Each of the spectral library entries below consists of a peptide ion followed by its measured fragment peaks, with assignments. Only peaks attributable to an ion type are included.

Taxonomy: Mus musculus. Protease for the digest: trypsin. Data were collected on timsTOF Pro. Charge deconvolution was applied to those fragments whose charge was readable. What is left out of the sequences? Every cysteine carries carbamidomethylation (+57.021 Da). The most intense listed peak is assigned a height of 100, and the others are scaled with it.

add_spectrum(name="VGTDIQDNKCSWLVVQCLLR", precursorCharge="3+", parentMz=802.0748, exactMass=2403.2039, peakList=[(373.172, 6, "b4"), (561.318, 22, "y4"), (689.373, 74, "y5"), (759.357, 6, "b13++"), (788.445, 100, "y6"), (796.070, 4, "prec-H2O+++"), (858.425, 3, "b15++"), (887.513, 91, "y7"), (895.958, 4, "y14++"), (1000.596, 38, "y8"), (1074.040, 14, "y17++"), (1186.675, 6, "y9"), (1386.619, 19, "b12-H2O"), (1675.890, 10, "y13"), (1918.960, 39, "y15"), (2032.047, 5, "y16"), (2305.128, 13, "y19")])
Assignment confidence: 99%